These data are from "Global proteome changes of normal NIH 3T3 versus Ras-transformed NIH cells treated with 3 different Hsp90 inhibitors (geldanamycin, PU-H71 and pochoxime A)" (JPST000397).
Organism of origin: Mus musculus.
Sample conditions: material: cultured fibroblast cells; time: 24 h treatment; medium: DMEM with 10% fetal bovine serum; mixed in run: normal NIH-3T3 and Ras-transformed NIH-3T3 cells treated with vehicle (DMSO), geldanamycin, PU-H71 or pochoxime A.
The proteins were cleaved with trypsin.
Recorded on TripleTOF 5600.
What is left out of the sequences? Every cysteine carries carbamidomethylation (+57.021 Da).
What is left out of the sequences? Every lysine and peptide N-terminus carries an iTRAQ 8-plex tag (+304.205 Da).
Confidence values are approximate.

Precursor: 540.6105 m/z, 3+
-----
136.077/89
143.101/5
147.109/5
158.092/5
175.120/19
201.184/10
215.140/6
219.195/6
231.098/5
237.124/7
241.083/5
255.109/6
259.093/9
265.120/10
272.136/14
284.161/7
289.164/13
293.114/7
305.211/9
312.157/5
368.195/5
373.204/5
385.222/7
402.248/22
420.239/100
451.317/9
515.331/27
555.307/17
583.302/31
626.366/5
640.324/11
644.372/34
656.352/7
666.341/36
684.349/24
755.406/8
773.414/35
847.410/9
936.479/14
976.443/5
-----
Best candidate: DYTYEELLNR - 99%
Formula: C65[13C]7H110N17[15N]O24
Mass error: -3.0 ppm
Bonds covered: 9 of 9
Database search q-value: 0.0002
Measured neutral mass: 1618.810 Da
Peak identities:
-----
136.077/89 = Imm-Y
143.101/5 = unassigned
147.109/5 = unassigned
158.092/5 = y1-NH3
175.120/19 = y1
201.184/10 = unassigned
215.140/6 = unassigned
219.195/6 = unassigned
231.098/5 = internal-EE-CO
237.124/7 = internal-YT-CO
241.083/5 = internal-EE-H2O
255.109/6 = unassigned
259.093/9 = internal-EE
265.120/10 = internal-YT
272.136/14 = y2-NH3
284.161/7 = unassigned
289.164/13 = y2
293.114/7 = internal-YE
305.211/9 = intact tag
312.157/5 = unassigned
368.195/5 = unassigned
373.204/5 = unassigned
385.222/7 = y3-NH3
402.248/22 = y3
420.239/100 = b1
451.317/9 = unassigned
515.331/27 = y4
555.307/17 = a2
583.302/31 = b2
626.366/5 = y5-H2O
640.324/11 = unassigned
644.372/34 = y5
656.352/7 = a3
666.341/36 = b3-H2O
684.349/24 = b3
755.406/8 = y6-H2O
773.414/35 = y6
847.410/9 = b4
936.479/14 = y7
976.443/5 = b5
-----